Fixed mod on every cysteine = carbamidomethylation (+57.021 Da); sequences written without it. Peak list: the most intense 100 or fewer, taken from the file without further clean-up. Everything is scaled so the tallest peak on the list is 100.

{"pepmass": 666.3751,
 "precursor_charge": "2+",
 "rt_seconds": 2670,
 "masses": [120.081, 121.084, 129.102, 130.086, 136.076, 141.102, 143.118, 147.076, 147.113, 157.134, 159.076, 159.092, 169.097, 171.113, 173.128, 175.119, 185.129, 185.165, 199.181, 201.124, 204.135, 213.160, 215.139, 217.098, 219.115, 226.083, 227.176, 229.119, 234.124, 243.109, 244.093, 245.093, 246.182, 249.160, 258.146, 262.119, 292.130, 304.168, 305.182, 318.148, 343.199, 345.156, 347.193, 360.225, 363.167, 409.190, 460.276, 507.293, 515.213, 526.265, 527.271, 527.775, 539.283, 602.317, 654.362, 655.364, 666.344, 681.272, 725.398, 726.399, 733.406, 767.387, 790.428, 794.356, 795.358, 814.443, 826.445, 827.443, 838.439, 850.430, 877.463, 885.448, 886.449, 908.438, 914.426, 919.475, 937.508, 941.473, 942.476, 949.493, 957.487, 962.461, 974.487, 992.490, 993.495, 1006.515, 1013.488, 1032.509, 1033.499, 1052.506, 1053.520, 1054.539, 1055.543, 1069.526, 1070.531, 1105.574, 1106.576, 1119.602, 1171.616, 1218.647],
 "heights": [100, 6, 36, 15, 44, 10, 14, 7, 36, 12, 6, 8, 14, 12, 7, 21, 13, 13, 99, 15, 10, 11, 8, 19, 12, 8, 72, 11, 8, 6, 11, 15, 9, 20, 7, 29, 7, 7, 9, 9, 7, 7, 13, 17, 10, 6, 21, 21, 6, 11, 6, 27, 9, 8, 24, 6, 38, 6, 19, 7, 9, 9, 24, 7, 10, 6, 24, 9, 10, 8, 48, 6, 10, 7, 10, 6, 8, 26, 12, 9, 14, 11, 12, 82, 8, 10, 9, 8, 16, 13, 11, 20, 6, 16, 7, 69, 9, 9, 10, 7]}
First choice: LLIDSGSSVLAEK
Estimated confidence: confident
Theoretical neutral mass: 1330.7344 Da
Precursor mass error: +0.9 ppm
Observed mass: 1330.736 Da
Order not shown by the fragments: S7-V9, A11-E12
Matched peaks: 129.102: y1-H2O, 130.086: y1-NH3, 147.113: y1, 199.181: a2, 227.176: b2, 258.146: y2-H2O, 347.193: y3, 460.276: y4, 733.406: y7, 790.428: y8, 877.463: y9, 974.487: y10-H2O, 992.490: y10, 993.495: y10 M+1, 1105.574: y11, 1106.576: y11 M+1, 1218.647: y12

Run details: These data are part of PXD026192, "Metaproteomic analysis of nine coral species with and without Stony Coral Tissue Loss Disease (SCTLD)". The sample: organism: Meandrina meandrites; material: coral nubbin (tissue with skeleton). Digestion protease: trypsin. Measured on Orbitrap Fusion Lumos.